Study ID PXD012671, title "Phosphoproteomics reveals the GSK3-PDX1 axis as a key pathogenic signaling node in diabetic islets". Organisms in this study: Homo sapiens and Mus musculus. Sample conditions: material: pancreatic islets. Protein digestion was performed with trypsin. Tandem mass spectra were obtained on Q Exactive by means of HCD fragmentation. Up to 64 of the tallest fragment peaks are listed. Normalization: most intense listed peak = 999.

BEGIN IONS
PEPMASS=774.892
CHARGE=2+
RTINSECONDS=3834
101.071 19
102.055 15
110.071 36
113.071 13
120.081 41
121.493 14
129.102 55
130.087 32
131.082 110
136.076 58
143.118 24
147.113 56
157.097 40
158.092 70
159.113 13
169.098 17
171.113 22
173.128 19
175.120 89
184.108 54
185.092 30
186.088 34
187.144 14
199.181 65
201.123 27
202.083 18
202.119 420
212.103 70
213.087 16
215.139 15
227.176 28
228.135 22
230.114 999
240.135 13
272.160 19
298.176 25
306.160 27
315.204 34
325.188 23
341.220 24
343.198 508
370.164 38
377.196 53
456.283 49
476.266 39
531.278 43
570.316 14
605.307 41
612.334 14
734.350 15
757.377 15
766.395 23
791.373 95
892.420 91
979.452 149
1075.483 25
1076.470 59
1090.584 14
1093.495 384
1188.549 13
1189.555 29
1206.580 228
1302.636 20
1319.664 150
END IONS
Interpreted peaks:
ion	m/z
y1+ +R	175.120
y2+ +M	306.160
y3+ +A	377.196
y4+ +V	476.266
y5+ +E	605.307
y6+ +E	734.350
y7+ +G	791.373
y8+ +T	892.420
y9+ +S	979.452
y10+ +N	1093.495
y11+ +I	1206.580
y12+ +L	1319.664
b2+ +(+57.02)-TA	230.114
b3+ +L	343.198
b4+ +I	456.283
y1-NH3+	158.092
y10-H2O+	1075.483
y10-NH3+	1076.470
y11-NH3+	1189.555
y12-NH3+	1302.636
b2-H2O+	212.103
b3-H2O+	325.188
a1+	131.082
a2+	202.119
a3+	315.204
int VA-CO	143.118
int VA	171.113
int LI-CO	199.181
int NS	202.083
int LI	227.176
int IN	228.135
int LIN	341.220
immonium E	102.055
First choice: (+57.02)-TALINSTGEEVAMR
Estimated probability: 60%